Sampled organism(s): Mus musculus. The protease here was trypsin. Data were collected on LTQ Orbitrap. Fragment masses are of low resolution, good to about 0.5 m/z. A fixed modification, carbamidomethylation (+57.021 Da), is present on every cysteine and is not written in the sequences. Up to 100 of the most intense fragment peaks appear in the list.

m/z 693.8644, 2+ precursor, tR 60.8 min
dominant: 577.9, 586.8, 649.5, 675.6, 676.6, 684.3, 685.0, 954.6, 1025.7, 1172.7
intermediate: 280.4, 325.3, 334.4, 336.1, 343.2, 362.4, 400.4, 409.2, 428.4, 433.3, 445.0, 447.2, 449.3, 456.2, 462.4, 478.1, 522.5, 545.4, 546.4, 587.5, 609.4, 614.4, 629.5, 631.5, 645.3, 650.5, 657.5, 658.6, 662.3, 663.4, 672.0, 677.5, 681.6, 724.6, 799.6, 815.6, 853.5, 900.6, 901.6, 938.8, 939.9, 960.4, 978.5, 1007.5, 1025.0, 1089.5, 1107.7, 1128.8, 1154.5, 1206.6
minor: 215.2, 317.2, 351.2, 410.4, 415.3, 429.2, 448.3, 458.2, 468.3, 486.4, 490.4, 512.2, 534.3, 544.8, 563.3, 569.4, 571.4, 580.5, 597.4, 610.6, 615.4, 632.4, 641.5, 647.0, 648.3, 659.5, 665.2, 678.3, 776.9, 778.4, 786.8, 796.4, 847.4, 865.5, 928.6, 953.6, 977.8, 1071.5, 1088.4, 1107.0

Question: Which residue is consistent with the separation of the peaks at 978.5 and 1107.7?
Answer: The spacing of 129.2 matches glutamate (E), whose residue mass is 129.0.

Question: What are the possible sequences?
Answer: TLFATEDSLEVR(+6) (near certain)

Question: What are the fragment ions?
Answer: [(215.2, "b2"), (280.4, "y2"), (334.4, "a3"), (362.4, "b3"), (409.2, "y3"), (410.4, "y3 isotope"), (415.3, "b4-H2O"), (433.3, "b4"), (522.5, "y4"), (577.9, "y10-H2O(2+)"), (586.8, "y10(2+)"), (609.4, "y5"), (610.6, "y5 isotope"), (663.4, "b6"), (685.0, "p-H2O(2+)"), (724.6, "y6"), (778.4, "b7"), (853.5, "y7"), (865.5, "b8"), (954.6, "y8"), (978.5, "b9"), (1007.5, "y9-H2O"), (1025.7, "y9"), (1107.7, "b10"), (1172.7, "y10"), (1206.6, "b11")]